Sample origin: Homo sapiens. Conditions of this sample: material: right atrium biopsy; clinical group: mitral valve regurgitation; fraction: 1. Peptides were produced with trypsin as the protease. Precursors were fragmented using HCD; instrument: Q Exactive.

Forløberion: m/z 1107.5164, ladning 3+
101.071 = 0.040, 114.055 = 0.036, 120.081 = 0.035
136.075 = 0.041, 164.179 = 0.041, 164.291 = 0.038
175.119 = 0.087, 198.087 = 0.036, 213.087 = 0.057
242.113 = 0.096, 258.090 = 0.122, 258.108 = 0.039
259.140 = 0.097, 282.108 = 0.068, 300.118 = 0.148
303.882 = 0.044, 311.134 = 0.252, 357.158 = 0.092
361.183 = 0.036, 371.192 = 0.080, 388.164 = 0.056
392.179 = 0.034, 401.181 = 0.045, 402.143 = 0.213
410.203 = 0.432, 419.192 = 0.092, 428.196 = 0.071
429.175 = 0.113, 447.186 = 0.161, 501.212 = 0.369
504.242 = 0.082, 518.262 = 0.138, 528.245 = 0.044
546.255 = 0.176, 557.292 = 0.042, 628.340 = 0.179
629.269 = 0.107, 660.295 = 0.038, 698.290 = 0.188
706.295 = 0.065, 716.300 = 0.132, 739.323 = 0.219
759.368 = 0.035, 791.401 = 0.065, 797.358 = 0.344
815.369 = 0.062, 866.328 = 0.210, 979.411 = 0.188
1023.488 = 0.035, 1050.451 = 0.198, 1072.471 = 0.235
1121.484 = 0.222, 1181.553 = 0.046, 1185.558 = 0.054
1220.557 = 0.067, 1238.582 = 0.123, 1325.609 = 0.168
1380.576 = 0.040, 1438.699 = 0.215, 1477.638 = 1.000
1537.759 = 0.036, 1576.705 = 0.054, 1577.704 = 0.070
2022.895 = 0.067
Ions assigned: y1 +R (175.119); y4 +EAE (504.242); y6 +SD (706.295); y7 +C(+57.02) (866.328); y8 +L (979.411); y9 +A (1050.451); y10 +A (1121.484); y11 +V (1220.557); y12 +C(+57.02) (1380.576); y13 +P (1477.638); y13^2 (739.323); y14 +V (1576.705); y18 (2022.895); b1 +(+42.01)-A (114.055); b2 +Q (242.113); b3 +C(+57.02) (402.143); b4 +V (501.212); b5 +Q (629.269); b6 +S (716.300); b7 +V (815.369); b9 +QE (1072.471); b10 +L (1185.558); b6-18 (698.290); b7-18 (797.358); internal-PD (213.087); internal-PC(+57.02) (258.090); internal-QE (258.108); internal-PDS-18 (282.108); internal-PDS (300.118); internal-VPC(+57.02) (357.158); internal-QEL (371.192); internal-QC(+57.02)V (388.164); internal-PC(+57.02)VA (428.196); internal-PDSF (447.186); internal-PDSFV (546.255); Q immonium (101.071); F immonium (120.081); y14 isotope (1577.704)
Peptide matches:
1. (+42.01)-AQC(+57.02)VQSVQELIPDSFVPC(+57.02)VAALC(+57.02)SDEAER, 0.99
Modified residues: acetylation on the N-terminus, carbamidomethylation on C3, carbamidomethylation on C18 and carbamidomethylation on C23
Chemical formula: C139H222N38O50S3
Error: +3.4 ppm
Protein: Trafficking protein particle complex subunit 8 (TRAPPC8, Q9Y2L5)
Residues: 2-30
Measured neutral mass: 3319.527 Da
Order not fixed by the main ion series: Q8-E9, P12-F15, S24-D25, E26-E28